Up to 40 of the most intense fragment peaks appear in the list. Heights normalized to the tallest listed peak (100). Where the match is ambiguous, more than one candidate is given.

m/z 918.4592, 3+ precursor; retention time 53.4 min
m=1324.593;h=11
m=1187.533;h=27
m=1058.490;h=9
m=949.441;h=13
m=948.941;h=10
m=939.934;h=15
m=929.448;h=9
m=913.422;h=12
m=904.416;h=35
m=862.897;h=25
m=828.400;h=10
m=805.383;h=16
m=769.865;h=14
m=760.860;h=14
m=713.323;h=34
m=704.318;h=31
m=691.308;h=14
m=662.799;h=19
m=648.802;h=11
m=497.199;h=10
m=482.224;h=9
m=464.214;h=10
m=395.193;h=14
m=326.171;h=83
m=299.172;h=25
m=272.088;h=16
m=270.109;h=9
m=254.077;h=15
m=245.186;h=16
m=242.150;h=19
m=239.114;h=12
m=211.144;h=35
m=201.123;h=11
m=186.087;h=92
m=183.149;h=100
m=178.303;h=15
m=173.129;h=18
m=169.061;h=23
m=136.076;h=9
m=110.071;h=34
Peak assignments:
183.149 int LP-CO
186.087 b2
326.171 int PID
904.416 b16-H2O^2
211.144 int LP
110.071 H immonium
713.323 b12^2
704.318 b12-H2O^2
1187.533 b10
299.172 b3
862.897 b15^2
169.061 b2-NH3
662.799 b11^2
242.150 int QI
173.129 int SL-CO
805.383 b14^2
245.186 y2
939.934 b17-H2O^2
769.865 b13^2
760.860 b13-H2O^2
949.441 b17^2+i
913.422 b16^2
239.114 int TH
201.123 int SL
1324.593 b11
828.400 b7
497.199 int HTEE
948.941 b17^2
1058.490 b9
929.448 b8
136.076 Y immonium
Putative peptide: GQIQYTHTEEHTLADTALPIDSSLL, probability 99%
Molecular formula: C120H189N31O43; Monoisotopic mass: 2752.3556 Da; Mass error: +0.1 ppm; Share of listed intensity explained: 87%; Source protein: Alpha-2-macroglobulin (O3P69_017494, A0AAW0TWQ8); Residues: 489-513; Species: Scylla paramamosain; Precursor neutral mass: 2752.356 Da; Specificity: one end was not made by the enzyme; Order not fixed by the main ion series: G1-Q2, Q4-H7, L18-S23

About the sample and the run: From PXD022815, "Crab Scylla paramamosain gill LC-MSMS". Species: Scylla paramamosain. Proteolytic enzyme: trypsin. MS instrument: Orbitrap Fusion Lumos | fragmentation: HCD.